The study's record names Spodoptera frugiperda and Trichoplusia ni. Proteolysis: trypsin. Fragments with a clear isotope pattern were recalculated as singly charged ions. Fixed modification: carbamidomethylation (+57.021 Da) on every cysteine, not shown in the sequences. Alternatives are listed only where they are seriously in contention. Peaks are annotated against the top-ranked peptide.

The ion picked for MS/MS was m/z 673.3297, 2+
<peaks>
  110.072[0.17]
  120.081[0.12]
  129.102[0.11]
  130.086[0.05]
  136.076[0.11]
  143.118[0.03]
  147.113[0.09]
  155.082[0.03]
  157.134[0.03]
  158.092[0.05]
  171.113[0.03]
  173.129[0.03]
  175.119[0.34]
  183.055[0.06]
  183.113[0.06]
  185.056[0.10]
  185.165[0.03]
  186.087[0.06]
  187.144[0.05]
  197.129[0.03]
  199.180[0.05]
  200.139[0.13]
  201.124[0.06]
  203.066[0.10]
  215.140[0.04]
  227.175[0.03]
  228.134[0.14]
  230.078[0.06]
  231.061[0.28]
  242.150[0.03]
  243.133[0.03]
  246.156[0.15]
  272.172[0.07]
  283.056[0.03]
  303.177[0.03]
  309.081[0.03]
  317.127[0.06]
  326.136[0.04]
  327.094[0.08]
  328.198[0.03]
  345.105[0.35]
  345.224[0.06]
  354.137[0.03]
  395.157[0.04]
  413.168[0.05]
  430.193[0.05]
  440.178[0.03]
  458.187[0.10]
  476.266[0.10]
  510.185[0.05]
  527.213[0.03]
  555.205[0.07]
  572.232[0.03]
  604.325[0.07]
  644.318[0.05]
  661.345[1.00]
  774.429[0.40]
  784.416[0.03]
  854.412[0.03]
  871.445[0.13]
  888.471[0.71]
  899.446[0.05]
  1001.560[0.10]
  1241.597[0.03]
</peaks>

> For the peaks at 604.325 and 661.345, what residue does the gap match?
The observed gap, 57.020, agrees with the residue mass of glycine (G), 57.021.

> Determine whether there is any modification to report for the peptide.
Modifications to report: none.

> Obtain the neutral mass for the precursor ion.
The value is 1344.645 Da, the product of (m/z − 1.00728) and 2.

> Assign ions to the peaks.
175.119: y1+ +R, 246.156: y2+ +A, 345.224: y3+ +V, 476.266: y4+ +M, 604.325: y5+ +Q, 661.345: y6+ +G, 774.429: y7+ +I, 888.471: y8+ +N, 1001.560: y9+ +L, 231.061: b2+ +DD, 345.105: b3+ +N, 458.187: b4+ +L, 572.232: b5+ +N, 158.092: y1-NH3+, 328.198: y3-NH3+, 644.318: y6-NH3+, 871.445: y8-NH3+, 327.094: b3-H2O+, 440.178: b4-H2O+, 555.205: b5-NH3+, 203.066: a2+, 430.193: a4+, 143.118: internal IG-CO, 171.113: internal IG, 186.087: internal GQ, 200.139: internal NL-CO, 228.134: internal NL, 230.078: internal DN, 317.127: internal GQM

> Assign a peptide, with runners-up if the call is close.
DDNLNIGQMVAR
Match probability: 99%

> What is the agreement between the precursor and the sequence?
The m/z calculates to 673.3301, so the error is -0.6 ppm.

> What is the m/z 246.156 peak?
m/z 246.156 represents y2+, namely the last 2 residues (AR), charge 1+.